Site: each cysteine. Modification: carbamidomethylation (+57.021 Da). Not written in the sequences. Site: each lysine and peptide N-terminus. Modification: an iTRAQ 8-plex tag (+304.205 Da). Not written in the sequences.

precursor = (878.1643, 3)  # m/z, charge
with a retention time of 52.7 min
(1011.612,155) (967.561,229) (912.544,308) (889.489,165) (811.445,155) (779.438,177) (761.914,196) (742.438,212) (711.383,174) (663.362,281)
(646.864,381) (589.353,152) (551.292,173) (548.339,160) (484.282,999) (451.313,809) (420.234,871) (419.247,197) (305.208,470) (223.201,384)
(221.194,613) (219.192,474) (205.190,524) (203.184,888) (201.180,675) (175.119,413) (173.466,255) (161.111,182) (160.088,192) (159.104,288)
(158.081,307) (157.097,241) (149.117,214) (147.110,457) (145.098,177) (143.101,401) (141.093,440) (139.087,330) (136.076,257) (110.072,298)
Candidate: NKDP[Oxidation]LNDTVVGLYQK (prob. 70%) / anything else (prob. 30%)
Measured neutral mass: 2631.471 Da
Matched peaks: 136.076 is Y immonium | 305.208 is tag ion | 419.247 is b1 | 451.313 is y1 | 711.383 is b7^2+ | 742.438 is y3 | 761.914 is b8^2+ | 811.445 is b9^2+ | 889.489 is b11^2+ | 912.544 is y5 | 1011.612 is y6

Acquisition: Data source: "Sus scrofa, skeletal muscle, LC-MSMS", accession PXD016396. Species of origin: Sus scrofa domesticus. Conditions of this sample: run type: fraction series; strain: Duroc x Landrace x Large White crossbred; material: longissimus dorsi skeletal muscle; multiplexed diets: control (1.31% lysine), lysine deficiency (0.83% lysine), lysine rescue, pooled reference; fraction: 10. Digested with trypsin. These are HCD spectra acquired on Orbitrap Fusion.